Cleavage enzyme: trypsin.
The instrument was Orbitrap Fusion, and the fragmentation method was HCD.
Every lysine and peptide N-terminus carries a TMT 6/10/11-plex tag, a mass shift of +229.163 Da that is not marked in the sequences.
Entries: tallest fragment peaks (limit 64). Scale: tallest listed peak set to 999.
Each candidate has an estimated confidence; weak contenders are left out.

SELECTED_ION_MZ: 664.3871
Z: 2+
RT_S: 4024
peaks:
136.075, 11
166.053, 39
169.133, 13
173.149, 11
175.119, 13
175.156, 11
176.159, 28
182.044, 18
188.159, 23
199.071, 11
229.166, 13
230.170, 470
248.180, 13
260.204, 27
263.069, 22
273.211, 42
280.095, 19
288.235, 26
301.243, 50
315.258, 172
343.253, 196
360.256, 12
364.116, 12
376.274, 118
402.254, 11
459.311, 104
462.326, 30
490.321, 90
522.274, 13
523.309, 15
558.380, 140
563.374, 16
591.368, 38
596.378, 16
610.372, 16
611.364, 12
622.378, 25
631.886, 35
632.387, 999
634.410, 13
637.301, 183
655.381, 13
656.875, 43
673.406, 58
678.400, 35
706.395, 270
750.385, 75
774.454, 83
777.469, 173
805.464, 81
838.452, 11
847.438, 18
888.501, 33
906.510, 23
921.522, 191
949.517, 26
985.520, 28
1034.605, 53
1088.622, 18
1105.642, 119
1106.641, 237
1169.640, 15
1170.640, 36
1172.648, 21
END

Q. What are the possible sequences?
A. IFTDVM[+15.9949]K
Match probability: 99%

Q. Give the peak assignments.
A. 230.170 = tag ion | 315.258 = a1 | 343.253 = b1 | 376.274 = y1 | 459.311 = y2-CH4SO | 462.326 = a2 | 490.321 = b2 | 523.309 = y2 | 558.380 = y3-CH4SO | 563.374 = a3 | 591.368 = b3 | 622.378 = y3 | 632.387 = parent-CH4SO^2 | 655.381 = parent-H2O^2 | 673.406 = y4-CH4SO | 678.400 = a4 | 706.395 = b4 | 774.454 = y5-CH4SO | 777.469 = a5 | 805.464 = b5 | 838.452 = y5 | 888.501 = b6-CH4SO | 921.522 = y6-CH4SO | 985.520 = y6